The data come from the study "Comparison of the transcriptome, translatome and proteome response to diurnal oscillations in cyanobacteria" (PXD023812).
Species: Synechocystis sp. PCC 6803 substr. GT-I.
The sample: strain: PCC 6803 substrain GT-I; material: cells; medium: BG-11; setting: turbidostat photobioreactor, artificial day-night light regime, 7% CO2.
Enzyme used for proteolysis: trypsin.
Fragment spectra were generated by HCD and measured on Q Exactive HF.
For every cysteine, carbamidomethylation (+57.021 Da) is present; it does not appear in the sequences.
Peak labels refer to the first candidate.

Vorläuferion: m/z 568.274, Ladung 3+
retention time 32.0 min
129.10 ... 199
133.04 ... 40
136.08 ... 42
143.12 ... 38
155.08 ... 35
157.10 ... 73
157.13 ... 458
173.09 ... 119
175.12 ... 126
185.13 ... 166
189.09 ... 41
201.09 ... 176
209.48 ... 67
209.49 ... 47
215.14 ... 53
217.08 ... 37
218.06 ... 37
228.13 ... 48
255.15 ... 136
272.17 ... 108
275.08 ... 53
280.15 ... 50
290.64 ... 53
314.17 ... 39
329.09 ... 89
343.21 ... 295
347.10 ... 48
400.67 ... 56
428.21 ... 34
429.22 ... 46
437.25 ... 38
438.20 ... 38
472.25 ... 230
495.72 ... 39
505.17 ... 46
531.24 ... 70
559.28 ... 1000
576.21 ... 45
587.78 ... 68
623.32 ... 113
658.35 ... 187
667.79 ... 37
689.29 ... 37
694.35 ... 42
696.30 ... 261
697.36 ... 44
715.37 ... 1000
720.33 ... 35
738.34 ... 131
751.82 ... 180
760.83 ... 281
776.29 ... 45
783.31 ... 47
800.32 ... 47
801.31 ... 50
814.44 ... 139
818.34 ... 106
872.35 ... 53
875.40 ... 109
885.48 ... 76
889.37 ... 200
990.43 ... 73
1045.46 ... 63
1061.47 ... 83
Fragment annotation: 175.12 y1 +R | 272.17 y2 +P | 343.21 y3 +A | 472.25 y4 +E | 559.28 y5 +S | 280.15 y5^2 | 658.35 y6 +V | 715.37 y7 +G | 814.44 y8 +V | 885.48 y9 +A | 201.09 b2 +AE | 314.17 b3 +I | 428.21 b4 +N | 689.29 b6 +CT | 818.34 b7 +E | 889.37 b8 +A | 1045.46 b10 +VG | 255.15 y2-NH3 | 697.36 y7-H2O | 800.32 b7-H2O | 801.31 b7-NH3 | 872.35 b8-NH3 | 173.09 a2 | 129.10 int(VG-CO) | 157.10 int(VG) | 189.09 int(SE-CO) | 217.08 int(SE) | 228.13 int(IN) | 275.08 int(NC) | 505.17 int(NCTE) | 133.04 C(cam) immonium
Sequence: AEINCTEAVGVSEAPR
Probability correct: 99%
Mods: only the fixed ones | Elemental formula: C69H115N21O27S | Explained intensity: 62% | Protein's organism: Synechocystis sp. | Precursor neutral mass: 1701.800 Da | Residues the ladder does not order: A1-E2, C5-T6